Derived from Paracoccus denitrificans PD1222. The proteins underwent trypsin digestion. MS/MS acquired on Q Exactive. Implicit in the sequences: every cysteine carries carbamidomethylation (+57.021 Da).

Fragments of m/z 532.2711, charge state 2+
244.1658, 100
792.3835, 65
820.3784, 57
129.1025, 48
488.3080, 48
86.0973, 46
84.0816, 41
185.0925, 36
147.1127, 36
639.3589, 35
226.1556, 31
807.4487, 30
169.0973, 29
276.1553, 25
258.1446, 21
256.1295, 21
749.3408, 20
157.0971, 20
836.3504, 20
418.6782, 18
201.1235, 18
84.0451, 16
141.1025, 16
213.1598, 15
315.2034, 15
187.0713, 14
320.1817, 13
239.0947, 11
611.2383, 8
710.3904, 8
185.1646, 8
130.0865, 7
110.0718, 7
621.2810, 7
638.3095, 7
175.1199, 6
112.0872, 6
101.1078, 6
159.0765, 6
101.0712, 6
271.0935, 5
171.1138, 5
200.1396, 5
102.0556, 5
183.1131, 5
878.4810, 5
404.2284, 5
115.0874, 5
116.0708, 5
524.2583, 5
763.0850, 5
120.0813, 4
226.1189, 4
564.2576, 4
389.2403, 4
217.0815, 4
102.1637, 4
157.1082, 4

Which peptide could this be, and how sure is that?
RFMEGQAPK, 99%

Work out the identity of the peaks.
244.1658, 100 [y(2)]
792.3835, 65 [a(7)]
820.3784, 57 [b(7)]
129.1025, 48 [y(1)-18]
488.3080, 48 [?]
86.0973, 46 [?]
84.0816, 41 [imm. K-17]
185.0925, 36 [?]
147.1127, 36 [y(1)]
639.3589, 35 [?]
226.1556, 31 [y(2)-18]
807.4487, 30 [?]
169.0973, 29 [?]
276.1553, 25 [?]
258.1446, 21 [?]
256.1295, 21 [?]
749.3408, 20 [b(6)]
157.0971, 20 [?]
836.3504, 20 [?]
418.6782, 18 [?]
201.1235, 18 [?]
84.0451, 16 [imm. E-18]
141.1025, 16 [?]
213.1598, 15 [?]
315.2034, 15 [y(3)]
187.0713, 14 [?]
320.1817, 13 [?]
239.0947, 11 [?]
611.2383, 8 [?]
710.3904, 8 [?]
185.1646, 8 [?]
130.0865, 7 [y(1)-17]
110.0718, 7 [?]
621.2810, 7 [b(5)]
638.3095, 7 [?]
175.1199, 6 [?]
112.0872, 6 [imm. R-17]
101.1078, 6 [imm. K]
159.0765, 6 [?]
101.0712, 6 [imm. Q]
271.0935, 5 [?]
171.1138, 5 [?]
200.1396, 5 [?]
102.0556, 5 [imm. E]
183.1131, 5 [?]
878.4810, 5 [?]
404.2284, 5 [?]
115.0874, 5 [?]
116.0708, 5 [?]
524.2583, 5 [?]
763.0850, 5 [?]
120.0813, 4 [imm. F]
226.1189, 4 [?]
564.2576, 4 [b(4)]
389.2403, 4 [?]
217.0815, 4 [?]
102.1637, 4 [?]
157.1082, 4 [?]

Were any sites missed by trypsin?
missed=1; after R1.